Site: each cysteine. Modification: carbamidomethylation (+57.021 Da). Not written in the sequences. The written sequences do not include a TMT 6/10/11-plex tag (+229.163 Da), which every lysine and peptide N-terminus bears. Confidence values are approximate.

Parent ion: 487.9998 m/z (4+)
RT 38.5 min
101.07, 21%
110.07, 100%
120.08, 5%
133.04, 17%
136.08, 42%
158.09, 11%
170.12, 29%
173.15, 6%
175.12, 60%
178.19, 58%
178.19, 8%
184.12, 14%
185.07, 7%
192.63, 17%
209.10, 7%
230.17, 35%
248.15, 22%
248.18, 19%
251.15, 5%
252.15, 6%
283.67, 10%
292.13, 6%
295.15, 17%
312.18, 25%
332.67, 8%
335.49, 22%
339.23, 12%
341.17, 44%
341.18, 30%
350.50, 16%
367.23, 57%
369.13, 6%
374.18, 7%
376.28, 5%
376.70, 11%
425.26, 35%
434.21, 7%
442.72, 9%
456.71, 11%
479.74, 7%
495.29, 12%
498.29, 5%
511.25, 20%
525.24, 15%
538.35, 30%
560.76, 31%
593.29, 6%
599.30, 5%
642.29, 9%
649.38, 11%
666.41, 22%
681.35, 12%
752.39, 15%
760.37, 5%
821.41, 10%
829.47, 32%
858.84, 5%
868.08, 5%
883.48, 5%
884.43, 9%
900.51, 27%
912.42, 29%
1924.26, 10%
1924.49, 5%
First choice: HQADACHAYQIIHR
Match probability: 99%
Molecular formula: C81[13C]4H130N27[15N]O23S
Calculated monoisotopic mass: 1947.9689 Da
Matched intensity: 73%
From protein: Legumain (LGMN, Q99538)
Measured neutral mass: 1947.970 Da
Fragment ions: Imm-Q (101.07) | Imm-H (110.07) | Imm-C(cam) (133.04) | Imm-Y (136.08) | y1-NH3 (158.09) | y1 (175.12) | b1^2+ (184.12) | internal HA (209.10) | tag ion (230.17) | b2^2+ (248.15) | internal IH (251.15) | b3^2+ (283.67) | internal YQ (292.13) | y2-NH3 (295.15) | y2 (312.18) | b4-NH3^2+ (332.67) | a1 (339.23) | b4^2+ (341.18) | b7^3+ (350.50) | b1 (367.23) | internal ACH (369.13) | b8^3+ (374.18) | b5^2+ (376.70) | y3 (425.26) | b6^2+ (456.71) | b2 (495.29) | b7^2+ (525.24) | y4 (538.35) | b8^2+ (560.76) | y9^2+ (599.30) | b9^2+ (642.29) | y5-NH3 (649.38) | y5 (666.41) | b4 (681.35) | b5 (752.39) | y6 (829.47) | y7-NH3 (883.48) | a6 (884.43) | y7 (900.51) | b6 (912.42)

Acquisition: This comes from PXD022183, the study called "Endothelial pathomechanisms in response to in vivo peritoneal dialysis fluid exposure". Sample source (organism): Homo sapiens. Protease for the digest: trypsin. Precursors were fragmented using HCD; instrument: Q Exactive.